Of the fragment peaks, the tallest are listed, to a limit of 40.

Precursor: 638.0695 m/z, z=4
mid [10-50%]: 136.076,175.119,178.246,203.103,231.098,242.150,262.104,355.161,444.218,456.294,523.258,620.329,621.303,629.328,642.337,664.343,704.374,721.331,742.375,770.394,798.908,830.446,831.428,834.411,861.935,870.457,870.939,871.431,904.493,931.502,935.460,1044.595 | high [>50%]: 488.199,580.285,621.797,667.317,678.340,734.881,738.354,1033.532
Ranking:
- ADDPIGHGTHLAGIIAGSGAASGGQYR (prob. 90%)
Elemental formula: C108H169N35O37; Calculated monoisotopic mass: 2548.2419 Da; Error: +2.8 ppm; Intensity explained: 46%; Bonds covered: 11 of 26; Observed mass: 2548.249 Da; Order taken from the database: A1-G13, S18-G19, G24-Y26
Interpreted peaks: {"175.119": "y1", "523.258": "y4", "580.285": "y5", "667.317": "y6", "738.354": "y7", "621.797": "b13²⁺", "678.340": "b14²⁺", "734.881": "b15²⁺", "770.394": "b16²⁺", "798.908": "b17²⁺", "870.939": "b19²⁺", "721.331": "y7-NH3", "861.935": "b19-H2O²⁺", "136.076": "Y immonium"}
Looks chimeric with: LQETVFLPGDR [z=2] - b2 242.150, y4 444.218, y6 704.374, y8 904.493, y9 1033.532

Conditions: The analysed material came from Moorella thermoacetica ATCC 39073. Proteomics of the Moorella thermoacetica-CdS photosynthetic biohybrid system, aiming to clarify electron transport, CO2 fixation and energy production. The sample: strain: ATCC 39073. Digestion: trypsin. Note that the data were acquired on Orbitrap Fusion Lumos with HCD fragmentation.